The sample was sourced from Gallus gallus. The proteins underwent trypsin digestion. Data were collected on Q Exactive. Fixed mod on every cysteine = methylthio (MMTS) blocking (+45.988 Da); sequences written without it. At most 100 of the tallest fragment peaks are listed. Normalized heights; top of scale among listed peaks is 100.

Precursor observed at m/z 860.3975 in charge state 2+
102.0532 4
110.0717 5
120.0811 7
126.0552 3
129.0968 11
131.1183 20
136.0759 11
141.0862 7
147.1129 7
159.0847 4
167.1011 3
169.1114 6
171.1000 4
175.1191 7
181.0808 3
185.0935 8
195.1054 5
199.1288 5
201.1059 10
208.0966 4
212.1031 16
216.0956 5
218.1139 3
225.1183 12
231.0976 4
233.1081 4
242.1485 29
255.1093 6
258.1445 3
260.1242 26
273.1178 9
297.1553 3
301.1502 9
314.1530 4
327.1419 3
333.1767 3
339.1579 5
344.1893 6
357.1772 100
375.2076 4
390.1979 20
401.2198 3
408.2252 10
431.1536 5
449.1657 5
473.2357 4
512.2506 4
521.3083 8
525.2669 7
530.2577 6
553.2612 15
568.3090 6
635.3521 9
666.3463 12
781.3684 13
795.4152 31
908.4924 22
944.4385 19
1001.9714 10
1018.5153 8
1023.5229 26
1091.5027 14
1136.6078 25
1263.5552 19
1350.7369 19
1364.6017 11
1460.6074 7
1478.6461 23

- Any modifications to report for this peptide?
  No, none.

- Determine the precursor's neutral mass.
  1718.780 Da, from (m/z − 1.00728) × 2.

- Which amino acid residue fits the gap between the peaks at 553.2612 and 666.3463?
  That is a gap of 113.0851, so it matches leucine or isoleucine (L/I) (residue mass 113.0841).

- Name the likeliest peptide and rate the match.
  {"IQNTGDFYDLYGGEK": 0.99}

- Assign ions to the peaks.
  {"F immonium": 120.0811, "Y immonium": 136.0759, "y1+": 147.1129, "b2+": 242.1485, "internal NTG-H2O": 255.1093, "y2-H2O+": 258.1445, "internal NTG": 273.1178, "y3+": 333.1767, "y4+": 390.1979, "y5+": 553.2612, "y6+": 666.3463, "y7+": 781.3684, "y8+": 944.4385, "y9+": 1091.5027, "y11+": 1263.5552, "y12+": 1364.6017, "y13+": 1478.6461}

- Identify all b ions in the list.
  b2.

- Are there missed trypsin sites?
  There are none.